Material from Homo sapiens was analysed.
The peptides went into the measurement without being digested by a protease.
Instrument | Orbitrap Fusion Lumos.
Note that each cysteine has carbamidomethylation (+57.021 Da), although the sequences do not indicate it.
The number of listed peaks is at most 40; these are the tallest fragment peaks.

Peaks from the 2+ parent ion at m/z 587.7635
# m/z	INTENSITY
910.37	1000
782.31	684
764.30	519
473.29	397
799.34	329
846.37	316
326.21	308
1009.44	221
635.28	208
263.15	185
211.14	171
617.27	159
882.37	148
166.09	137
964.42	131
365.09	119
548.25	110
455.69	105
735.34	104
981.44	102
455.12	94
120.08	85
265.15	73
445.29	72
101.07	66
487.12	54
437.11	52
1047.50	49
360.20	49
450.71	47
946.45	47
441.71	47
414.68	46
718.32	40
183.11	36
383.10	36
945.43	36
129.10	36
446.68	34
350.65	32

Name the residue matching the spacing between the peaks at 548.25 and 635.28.
The peaks are 87.03 apart, matching serine (S) with residue mass 87.03.

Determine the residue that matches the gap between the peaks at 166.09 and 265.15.
For a gap of 99.06, the match is valine (V), with residue mass 99.07.

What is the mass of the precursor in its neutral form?
Evaluating 2 × (m/z − 1.00728) gives 1173.512 Da.

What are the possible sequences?
1. RFDESM[+15.9949]QVF	0.99

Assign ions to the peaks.
101.07 = immonium Q, 120.08 = immonium F, 166.09 = y1, 265.15 = y2, 446.68 = b7-H2O++, 455.69 = b7++, 548.25 = b4, 617.27 = b5-H2O, 635.28 = b5, 718.32 = b6-CH4SO, 764.30 = b6-H2O, 782.31 = b6, 846.37 = b7-CH4SO, 882.37 = a7, 910.37 = b7, 945.43 = b8-CH4SO, 981.44 = a8, 1009.44 = b8

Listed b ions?
b4, b5, b6, b7 and b8.

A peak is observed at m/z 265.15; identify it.
m/z 265.15 corresponds to y2, i.e. the last 2 residues (VF), charge 1+.